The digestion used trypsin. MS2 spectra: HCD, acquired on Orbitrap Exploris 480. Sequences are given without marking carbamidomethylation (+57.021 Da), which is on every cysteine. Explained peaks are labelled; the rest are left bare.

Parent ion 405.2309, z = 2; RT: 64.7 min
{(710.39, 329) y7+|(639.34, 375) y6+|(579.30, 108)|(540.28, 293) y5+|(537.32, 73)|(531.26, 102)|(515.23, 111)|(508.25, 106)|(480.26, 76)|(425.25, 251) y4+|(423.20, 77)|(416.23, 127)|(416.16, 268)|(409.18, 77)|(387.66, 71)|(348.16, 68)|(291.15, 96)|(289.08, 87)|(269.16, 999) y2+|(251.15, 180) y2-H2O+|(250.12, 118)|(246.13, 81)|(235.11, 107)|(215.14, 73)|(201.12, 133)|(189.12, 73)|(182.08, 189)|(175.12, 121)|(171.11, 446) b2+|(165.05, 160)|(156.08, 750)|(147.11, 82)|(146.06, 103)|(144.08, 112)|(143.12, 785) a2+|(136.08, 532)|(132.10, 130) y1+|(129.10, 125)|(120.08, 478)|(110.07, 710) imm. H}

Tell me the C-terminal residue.
L/I (leucine or isoleucine).

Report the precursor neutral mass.
808.447 Da, the result of (m/z minus 1.00728) times 2.

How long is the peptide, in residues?
8 residues in total.

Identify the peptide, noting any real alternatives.
  VAVDGVHL (99%)